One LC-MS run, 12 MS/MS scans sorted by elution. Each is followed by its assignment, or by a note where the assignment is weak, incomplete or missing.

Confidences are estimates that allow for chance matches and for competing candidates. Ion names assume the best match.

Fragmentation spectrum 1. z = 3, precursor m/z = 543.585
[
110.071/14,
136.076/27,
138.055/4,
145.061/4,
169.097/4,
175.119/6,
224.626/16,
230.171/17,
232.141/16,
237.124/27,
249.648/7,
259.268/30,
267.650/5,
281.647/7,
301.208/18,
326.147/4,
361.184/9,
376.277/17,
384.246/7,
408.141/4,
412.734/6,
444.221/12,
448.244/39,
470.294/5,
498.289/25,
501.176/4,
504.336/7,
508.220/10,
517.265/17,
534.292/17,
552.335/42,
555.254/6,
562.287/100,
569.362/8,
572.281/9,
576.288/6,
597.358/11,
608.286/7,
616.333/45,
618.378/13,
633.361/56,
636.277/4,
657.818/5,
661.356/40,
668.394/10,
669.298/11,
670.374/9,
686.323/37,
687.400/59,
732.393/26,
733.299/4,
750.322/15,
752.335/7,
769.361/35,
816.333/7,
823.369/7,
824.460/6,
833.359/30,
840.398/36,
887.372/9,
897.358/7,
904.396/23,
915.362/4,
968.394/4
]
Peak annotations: y1+ +R = 175.119 | y2+ +G = 232.141 | y3+ +E = 361.184 | y7+ = 897.358 | y8+ +A = 968.394 | b1+ +(tmt)-A = 301.208 | b2+ +M(ox) = 448.244 | b3+ +N = 562.287 | b4+ +V = 661.356 | b5+ +A = 732.393 | b2-CH4SO+ = 384.246 | b3-CH4SO+ = 498.289 | b4-CH4SO+ = 597.358 | b5-CH4SO+ = 668.394 | a3+ = 534.292 | a4+ = 633.361 | cleaved tag = 230.171
Best candidate: (tmt)-AM(ox)NVAMNQM(diox)EGR
Chance of being right: 0.50
Competing matches: (tmt)-AM(ox)NVAM(diox)NQMEGR 0.40
The doubt is over which residue is modified.

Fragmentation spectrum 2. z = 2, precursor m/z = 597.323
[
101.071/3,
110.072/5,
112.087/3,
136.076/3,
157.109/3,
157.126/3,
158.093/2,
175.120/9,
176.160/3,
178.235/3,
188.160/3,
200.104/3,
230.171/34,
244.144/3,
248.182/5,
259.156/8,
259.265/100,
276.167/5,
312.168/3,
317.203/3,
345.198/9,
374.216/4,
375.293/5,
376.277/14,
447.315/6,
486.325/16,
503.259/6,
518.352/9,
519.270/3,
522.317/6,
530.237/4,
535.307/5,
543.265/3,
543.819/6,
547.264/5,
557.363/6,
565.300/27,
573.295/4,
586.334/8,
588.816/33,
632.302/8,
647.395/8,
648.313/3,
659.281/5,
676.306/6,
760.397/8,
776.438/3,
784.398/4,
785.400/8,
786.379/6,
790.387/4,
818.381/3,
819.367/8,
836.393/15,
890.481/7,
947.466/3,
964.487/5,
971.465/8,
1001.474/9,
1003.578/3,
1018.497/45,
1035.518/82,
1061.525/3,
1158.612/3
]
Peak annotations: y1+ +K(tmt) = 376.277 | y2+ +A = 447.315 | y3+ +A = 518.352 | y4+ +E = 647.395 | y5+ +E = 776.438 | y6+ +N = 890.481 | b4+ = 547.264 | b5+ +E = 676.306 | b7+ +AA = 818.381 | b4-NH3+ = 530.237 | b5-NH3+ = 659.281 | a4+ = 519.270 | a5+ = 648.313 | a7+ = 790.387 | precursor-NH3++ = 588.816 | immonium R-NH3 = 112.087 | cleaved tag = 230.171
Best candidate: RFNEEAAK(tmt)
Chance of being right: 0.98
Modifications: a TMT 6/10/11-plex tag on K8
Calculated mass: 1192.6403 Da
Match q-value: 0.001

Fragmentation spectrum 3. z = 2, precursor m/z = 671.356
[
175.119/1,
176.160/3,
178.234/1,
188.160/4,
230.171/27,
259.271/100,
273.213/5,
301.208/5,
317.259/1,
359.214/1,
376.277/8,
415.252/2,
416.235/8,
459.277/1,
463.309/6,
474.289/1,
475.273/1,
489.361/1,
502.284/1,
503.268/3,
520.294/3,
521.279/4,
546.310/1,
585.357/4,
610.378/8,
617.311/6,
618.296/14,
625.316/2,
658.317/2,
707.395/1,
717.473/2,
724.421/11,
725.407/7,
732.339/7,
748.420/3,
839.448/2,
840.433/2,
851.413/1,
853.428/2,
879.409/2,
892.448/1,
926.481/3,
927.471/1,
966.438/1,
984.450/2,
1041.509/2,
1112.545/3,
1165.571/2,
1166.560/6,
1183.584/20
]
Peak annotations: y1+ +K(tmt) = 376.277 | y2+ +S = 463.309 | y3+ +F = 610.378 | y4+ +N = 724.421 | y5+ +N(deam) = 839.448 | y6+ +S = 926.481 | y7+ +N(deam) = 1041.509 | b1+ +(tmt)-A = 301.208 | b2+ +N(deam) = 416.235 | b3+ +S = 503.268 | b4+ +N(deam) = 618.296 | b5+ +N = 732.339 | b6+ +F = 879.409 | b7+ +S = 966.438 | y4-NH3+ = 707.395 | a1+ = 273.213 | a3+ = 475.273 | a6+ = 851.413 | cleaved tag = 230.171
Best candidate: (tmt)-AN(deam)SN(deam)NFSK(tmt)
Chance of being right: 0.85
Competing matches: (tmt)-AN(deam)SNN(deam)FSK(tmt) 0.05
The doubt is over which residue is modified.
Modifications: a TMT 6/10/11-plex tag on the N-terminus, deamidation on N2, deamidation on N4 and a TMT 6/10/11-plex tag on K8
Calculated mass: 1340.6978 Da
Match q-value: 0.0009

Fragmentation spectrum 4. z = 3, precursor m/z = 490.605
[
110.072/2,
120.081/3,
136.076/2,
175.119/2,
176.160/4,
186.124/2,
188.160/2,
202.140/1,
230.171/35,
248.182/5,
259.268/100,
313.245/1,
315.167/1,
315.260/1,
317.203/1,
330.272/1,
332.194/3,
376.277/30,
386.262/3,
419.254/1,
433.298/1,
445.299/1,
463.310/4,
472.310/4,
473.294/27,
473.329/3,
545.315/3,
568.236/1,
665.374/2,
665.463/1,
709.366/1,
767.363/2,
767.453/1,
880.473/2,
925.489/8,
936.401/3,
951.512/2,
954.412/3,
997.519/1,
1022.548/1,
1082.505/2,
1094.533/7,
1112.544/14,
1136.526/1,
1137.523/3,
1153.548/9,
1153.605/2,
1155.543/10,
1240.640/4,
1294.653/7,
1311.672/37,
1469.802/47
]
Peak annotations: -
Best candidate: not identified

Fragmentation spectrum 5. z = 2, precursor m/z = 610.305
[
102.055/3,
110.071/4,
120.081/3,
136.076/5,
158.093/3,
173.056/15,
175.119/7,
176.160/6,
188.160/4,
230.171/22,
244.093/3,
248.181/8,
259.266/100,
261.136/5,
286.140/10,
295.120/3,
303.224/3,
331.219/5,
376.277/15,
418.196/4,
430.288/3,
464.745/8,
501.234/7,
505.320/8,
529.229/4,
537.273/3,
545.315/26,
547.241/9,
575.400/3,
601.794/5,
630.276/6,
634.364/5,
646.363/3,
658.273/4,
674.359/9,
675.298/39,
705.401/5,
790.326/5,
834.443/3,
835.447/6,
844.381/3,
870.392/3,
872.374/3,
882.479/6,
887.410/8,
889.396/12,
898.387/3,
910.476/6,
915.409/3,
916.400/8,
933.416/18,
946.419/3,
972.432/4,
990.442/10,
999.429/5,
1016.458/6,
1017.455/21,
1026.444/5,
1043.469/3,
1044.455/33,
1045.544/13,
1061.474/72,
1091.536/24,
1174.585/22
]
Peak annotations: y5+ = 675.298 | y6+ +D = 790.326 | y7+ +V = 889.396 | b1+ +(tmt)-T = 331.219 | b2+ +V = 430.288 | b3+ +D = 545.315 | b6+ +E(na)IT = 910.476 | y5-NH3+ = 658.273 | y7-NH3+ = 872.374 | a1+ = 303.224 | a6+ = 882.479 | precursor-NH3++ = 601.794 | immonium Y = 136.076 | cleaved tag = 230.171
Best candidate: (tmt)-TVDEITYQ with a sodium ion in place of a proton (+21.982 Da); the site is not settled
Chance of being right: 0.90

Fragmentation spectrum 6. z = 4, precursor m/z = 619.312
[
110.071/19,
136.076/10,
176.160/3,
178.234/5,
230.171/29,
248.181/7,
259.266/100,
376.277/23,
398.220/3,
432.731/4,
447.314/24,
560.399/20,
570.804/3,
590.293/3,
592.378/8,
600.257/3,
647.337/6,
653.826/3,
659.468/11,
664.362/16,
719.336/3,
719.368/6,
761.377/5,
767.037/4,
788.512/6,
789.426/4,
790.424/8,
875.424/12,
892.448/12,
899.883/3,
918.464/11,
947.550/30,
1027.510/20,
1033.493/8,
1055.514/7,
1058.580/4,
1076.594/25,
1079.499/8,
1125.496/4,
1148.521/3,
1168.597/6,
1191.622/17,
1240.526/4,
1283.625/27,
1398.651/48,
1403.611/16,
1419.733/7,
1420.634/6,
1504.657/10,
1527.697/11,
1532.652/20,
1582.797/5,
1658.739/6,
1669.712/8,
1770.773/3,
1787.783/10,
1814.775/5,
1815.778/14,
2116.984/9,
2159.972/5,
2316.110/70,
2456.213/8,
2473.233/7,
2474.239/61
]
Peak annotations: y1+ +K(tmt) = 376.277 | y2+ +A = 447.314 | y3+ +I = 560.399 | y4+ +V = 659.468 | y6+ +HE(na) = 947.550 | y7+ +E = 1076.594 | y8+ +D = 1191.622 | y9++ +D = 653.826 | y10+ +L = 1419.733 | y11+ +Y = 1582.797 | b3+ +(tmt)-YRD = 664.362 | b5+ +NN = 892.448 | b6+ +Y = 1055.514 | b7+ +L = 1168.597 | b8+ +D = 1283.625 | b9+ +D = 1398.651 | b10+ +E = 1527.697 | b12+ +HE(na) = 1815.778 | y7-H2O+ = 1058.580 | b3-NH3+ = 647.337 | b4-NH3+ = 761.377 | b5-NH3+ = 875.424 | b12-NH3++ = 899.883 | a12+ = 1787.783 | precursor+ = 2474.239 | immonium H = 110.071 | immonium Y = 136.076 | cleaved tag = 230.171
Best candidate: (tmt)-YRDNNYLDDEHEVIAK(tmt) + a sodium ion in place of a proton (+21.982 Da) (site open)
Chance of being right: 0.90

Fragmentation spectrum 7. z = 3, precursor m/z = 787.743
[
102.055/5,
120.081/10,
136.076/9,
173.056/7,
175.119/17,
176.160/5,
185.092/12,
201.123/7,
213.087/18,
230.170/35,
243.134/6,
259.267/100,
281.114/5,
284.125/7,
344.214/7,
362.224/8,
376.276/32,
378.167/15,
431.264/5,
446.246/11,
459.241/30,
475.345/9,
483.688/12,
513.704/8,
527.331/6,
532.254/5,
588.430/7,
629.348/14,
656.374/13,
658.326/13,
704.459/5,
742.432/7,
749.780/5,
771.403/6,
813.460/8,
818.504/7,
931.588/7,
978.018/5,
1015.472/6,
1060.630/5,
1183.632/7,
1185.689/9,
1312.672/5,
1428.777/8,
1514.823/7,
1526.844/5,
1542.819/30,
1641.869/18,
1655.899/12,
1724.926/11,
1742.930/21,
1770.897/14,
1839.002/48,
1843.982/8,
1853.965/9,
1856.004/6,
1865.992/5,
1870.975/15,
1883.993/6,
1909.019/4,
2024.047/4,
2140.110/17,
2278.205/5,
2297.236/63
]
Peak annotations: y1+ +R = 175.119 | b1+ +(tmt)-N = 344.214 | b2+ +N(deam) = 459.241 | b4+ +GL = 629.348 | b5+ +I = 742.432 | b6+ +A = 813.460 | b12+ = 1526.844 | b13+ +D = 1641.869 | b14+ +E = 1770.897 | b15+ +L = 1883.993 | y5-CH4SO+ = 527.331 | y6-CH4SO+ = 656.374 | y7-CH4SO+ = 771.403 | y9-CH4SO+ = 1015.472 | y17-CH4SO+ = 1839.002 | b15-H2O+ = 1865.992 | b17-CH4SO+ = 2024.047 | a15+ = 1856.004 | immonium E = 102.055 | cleaved tag = 230.170
Best candidate: (tmt)-NN(deam)GLIALSLREDDELM(ox)GVR
Chance of being right: 0.98
Modifications: a TMT 6/10/11-plex tag on the N-terminus, deamidation on N2 and oxidation on M16
Calculated mass: 2360.2209 Da
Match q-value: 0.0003

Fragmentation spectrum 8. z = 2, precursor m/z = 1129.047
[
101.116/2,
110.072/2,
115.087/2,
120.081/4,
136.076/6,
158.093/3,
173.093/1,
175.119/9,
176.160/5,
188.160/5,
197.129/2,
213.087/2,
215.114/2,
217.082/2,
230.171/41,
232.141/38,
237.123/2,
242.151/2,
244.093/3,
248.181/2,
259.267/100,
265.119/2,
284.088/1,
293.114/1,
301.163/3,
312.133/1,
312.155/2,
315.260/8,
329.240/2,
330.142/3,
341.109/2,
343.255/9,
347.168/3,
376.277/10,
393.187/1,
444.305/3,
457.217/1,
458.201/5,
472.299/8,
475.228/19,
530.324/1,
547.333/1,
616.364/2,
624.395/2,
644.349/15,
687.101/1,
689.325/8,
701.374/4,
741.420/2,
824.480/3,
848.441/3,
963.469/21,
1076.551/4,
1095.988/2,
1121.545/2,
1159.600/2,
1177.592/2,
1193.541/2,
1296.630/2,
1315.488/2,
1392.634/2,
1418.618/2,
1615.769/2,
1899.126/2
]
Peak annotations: y1+ +R = 175.119 | y2+ +G = 232.141 | y3+ +N(deam) = 347.168 | y4+ +Q = 475.228 | y6+ +VD = 689.325 | b1+ +(tmt)-L = 343.255 | b2+ +E = 472.299 | b4+ +GD = 644.349 | b5+ +G = 701.374 | b6+ +F = 848.441 | b7+ +D = 963.469 | b8+ +I = 1076.551 | b9+ +T = 1177.592 | y1-NH3+ = 158.093 | y2-NH3+ = 215.114 | y3-NH3+ = 330.142 | y4-H2O+ = 457.217 | y4-NH3+ = 458.201 | y12-NH3+ = 1392.634 | b9-H2O+ = 1159.600 | a1+ = 315.260 | a2+ = 444.305 | int(TY-CO) = 237.123 | int(DQ) = 244.093 | int(TY) = 265.119 | immonium F = 120.081 | immonium Y = 136.076 | cleaved tag = 230.171
Best candidate: (tmt)-LEGDGFDITYLDVDQN(deam)GR
Chance of being right: 0.99
Modifications: a TMT 6/10/11-plex tag on the N-terminus and deamidation on N16
Calculated mass: 2256.0749 Da
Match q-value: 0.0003

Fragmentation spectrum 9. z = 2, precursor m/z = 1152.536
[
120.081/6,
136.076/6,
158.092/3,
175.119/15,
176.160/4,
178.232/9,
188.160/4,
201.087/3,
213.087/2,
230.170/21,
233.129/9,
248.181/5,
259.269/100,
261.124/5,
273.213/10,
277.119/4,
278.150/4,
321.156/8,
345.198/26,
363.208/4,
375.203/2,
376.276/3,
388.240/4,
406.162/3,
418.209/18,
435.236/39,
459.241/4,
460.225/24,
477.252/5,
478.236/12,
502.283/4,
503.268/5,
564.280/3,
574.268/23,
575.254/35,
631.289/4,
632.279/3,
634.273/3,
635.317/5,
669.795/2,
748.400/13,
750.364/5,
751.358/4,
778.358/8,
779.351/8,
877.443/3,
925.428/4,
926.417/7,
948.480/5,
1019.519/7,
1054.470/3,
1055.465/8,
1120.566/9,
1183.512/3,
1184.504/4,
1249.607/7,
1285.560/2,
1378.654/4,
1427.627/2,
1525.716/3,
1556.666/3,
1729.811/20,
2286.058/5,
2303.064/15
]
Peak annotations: y1+ +R = 175.119 | y3+ +PY = 435.236 | y4+ +E = 564.280 | y5+ +A = 635.317 | y6+ +I = 748.400 | y7+ +E = 877.443 | y8+ +A = 948.480 | y9+ +A = 1019.519 | y10+ +T = 1120.566 | y11+ +E = 1249.607 | y12+ +E = 1378.654 | y13+ +F = 1525.716 | y15+ +GF = 1729.811 | b1+ +(tmt)-D = 345.198 | b2+ +N(deam) = 460.225 | b3+ +D = 575.254 | b4+ +G = 632.279 | b5+ +F = 779.351 | b6+ +F = 926.417 | b7+ +E = 1055.465 | b8+ +E = 1184.504 | b9+ +T = 1285.560 | b11+ +AA = 1427.627 | b12+ +E = 1556.666 | y1-NH3+ = 158.092 | y2-NH3+ = 321.156 | y3-NH3+ = 418.209 | int(AE) = 201.087 | int(PY-CO) = 233.129 | int(PY) = 261.124 | int(FE) = 277.119 | int(FEE) = 406.162 | immonium F = 120.081 | immonium Y = 136.076 | cleaved tag = 230.170
Best candidate: (tmt)-DN(deam)DGFFEETAAEIAEPYR
Chance of being right: 0.65
Competing matches: (tmt)-DNDGFFEETAAEIAEPYR with an M+1 precursor 0.20
The 1 Da shift has two readings: isotope or deamidation.

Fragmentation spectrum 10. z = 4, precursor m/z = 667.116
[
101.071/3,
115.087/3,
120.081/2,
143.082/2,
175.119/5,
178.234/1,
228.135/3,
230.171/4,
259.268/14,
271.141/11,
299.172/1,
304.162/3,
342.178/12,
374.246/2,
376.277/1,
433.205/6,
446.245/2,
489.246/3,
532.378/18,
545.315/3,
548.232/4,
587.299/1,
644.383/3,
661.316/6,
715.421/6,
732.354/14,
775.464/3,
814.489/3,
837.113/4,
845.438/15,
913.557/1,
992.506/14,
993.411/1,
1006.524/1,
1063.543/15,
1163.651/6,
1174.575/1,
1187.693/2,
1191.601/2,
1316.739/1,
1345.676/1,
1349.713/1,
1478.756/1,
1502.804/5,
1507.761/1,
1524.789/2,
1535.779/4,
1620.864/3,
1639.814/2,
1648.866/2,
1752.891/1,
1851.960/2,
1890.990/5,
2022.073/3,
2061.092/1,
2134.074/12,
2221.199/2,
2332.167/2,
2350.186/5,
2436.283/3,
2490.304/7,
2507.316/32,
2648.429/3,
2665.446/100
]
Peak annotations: y1+ +R = 175.119 | y2+ +K(tmt) = 532.378 | y4+ +QD = 775.464 | y8+ = 1187.693 | y9+ +E = 1316.739 | y11+ +GE = 1502.804 | y12+ +D(na) = 1639.814 | y13+ +L = 1752.891 | y14+ +V = 1851.960 | y16+ +AV = 2022.073 | b2+ +(tmt)-SE = 446.245 | b3+ +V = 545.315 | b4+ +V = 644.383 | b5+ +A = 715.421 | b6+ +V = 814.489 | b7+ +V = 913.557 | b9+ +LD(na) = 1163.651 | b11+ +GE = 1349.713 | b12+ +E = 1478.756 | b13+ +G = 1535.779 | b14+ +I = 1648.866 | b16+ +IE = 1890.990 | b18+ +QD = 2134.074 | a14+ = 1620.864 | precursor+ = 2665.446 | immonium Q = 101.071 | cleaved tag = 230.171
Best candidate: (tmt)-SEVVAVVLDGEEGIIEQDK(tmt)R plus a sodium ion in place of a proton (+21.982 Da), site not determined
Chance of being right: 0.90

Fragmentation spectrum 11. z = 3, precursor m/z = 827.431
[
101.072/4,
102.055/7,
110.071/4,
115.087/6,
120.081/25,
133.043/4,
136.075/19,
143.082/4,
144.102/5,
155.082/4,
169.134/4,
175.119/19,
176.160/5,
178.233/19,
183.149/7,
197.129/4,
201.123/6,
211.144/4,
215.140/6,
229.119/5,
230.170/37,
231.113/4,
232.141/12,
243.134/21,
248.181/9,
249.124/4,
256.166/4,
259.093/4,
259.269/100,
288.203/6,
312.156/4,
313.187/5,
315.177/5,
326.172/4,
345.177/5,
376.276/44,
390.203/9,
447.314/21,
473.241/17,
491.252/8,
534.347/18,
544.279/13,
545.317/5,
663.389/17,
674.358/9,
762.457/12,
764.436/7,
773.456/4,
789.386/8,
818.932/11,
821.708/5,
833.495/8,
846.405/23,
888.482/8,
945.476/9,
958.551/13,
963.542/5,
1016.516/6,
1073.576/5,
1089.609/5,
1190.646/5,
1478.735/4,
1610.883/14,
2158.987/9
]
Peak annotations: y1+ +R = 175.119 | y2+ +L = 288.203 | y7+ = 773.456 | y8+ +D = 888.482 | b3+ +(tmt)-ESV = 545.317 | b4+ +E = 674.358 | b5+ +N(deam) = 789.386 | b6+ +G = 846.405 | b7+ +V = 945.476 | b8+ +A = 1016.516 | immonium E = 102.055 | immonium C(cam) = 133.043 | cleaved tag = 230.170
Best candidate: (tmt)-ESVEN(deam)GVAC(cam)LTSLDTAEAILR with an M+2 precursor
Chance of being right: 0.65

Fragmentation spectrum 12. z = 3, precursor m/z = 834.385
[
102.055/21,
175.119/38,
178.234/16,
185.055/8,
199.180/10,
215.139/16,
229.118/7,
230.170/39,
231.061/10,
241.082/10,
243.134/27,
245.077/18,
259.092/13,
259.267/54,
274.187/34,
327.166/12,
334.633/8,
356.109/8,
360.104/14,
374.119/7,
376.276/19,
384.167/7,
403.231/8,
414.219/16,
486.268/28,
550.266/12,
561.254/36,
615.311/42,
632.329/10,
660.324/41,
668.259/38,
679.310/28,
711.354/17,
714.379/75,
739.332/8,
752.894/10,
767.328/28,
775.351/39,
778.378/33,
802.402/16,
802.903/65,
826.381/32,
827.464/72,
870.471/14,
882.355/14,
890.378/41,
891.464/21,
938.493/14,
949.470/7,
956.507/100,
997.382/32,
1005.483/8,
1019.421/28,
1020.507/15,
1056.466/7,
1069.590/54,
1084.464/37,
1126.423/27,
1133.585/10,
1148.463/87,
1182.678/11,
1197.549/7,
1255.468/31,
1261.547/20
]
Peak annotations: y1+ +R = 175.119 | y2+ +V = 274.187 | y3+ +E = 403.231 | y4+ +M(ox) = 550.266 | y5+ +E = 679.310 | y6+ +V = 778.378 | y7+ +L = 891.464 | y8+ +E = 1020.507 | y9+ +L = 1133.585 | y17++ = 1056.466 | b3+ +(tmt)-C(cam)DM(diox) = 668.259 | b4+ +V = 767.328 | b5+ +D = 882.355 | b6+ +D = 997.382 | b7+ +E = 1126.423 | b8+ +E = 1255.468 | y4-CH4SO+ = 486.268 | y5-CH4SO+ = 615.311 | y6-CH4SO+ = 714.379 | y7-CH4SO+ = 827.464 | y8-CH4SO+ = 956.507 | y9-CH4SO+ = 1069.590 | y10-CH4SO+ = 1182.678 | a4+ = 739.332 | int(DEE-H2O) = 356.109 | int(DDE) = 360.104 | int(DEE) = 374.119 | immonium E = 102.055 | cleaved tag = 230.170
Best candidate: (tmt)-C(cam)DM(diox)VDDEELLELVEM(ox)EVR
Chance of being right: 0.90
Modifications: a TMT 6/10/11-plex tag on the N-terminus, carbamidomethylation on C1, dioxidation on M3 and oxidation on M15
Calculated mass: 2500.1222 Da
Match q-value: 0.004

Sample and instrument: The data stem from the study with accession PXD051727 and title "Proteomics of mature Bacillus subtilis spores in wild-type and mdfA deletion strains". Organism: Bacillus subtilis PY79. Sample details: strain: PY79; material: mature spores; extract: high pH reversed-phase peptide fraction; fraction: 1. The protein sample was treated with trypsin for digestion. MS used: Orbitrap Fusion.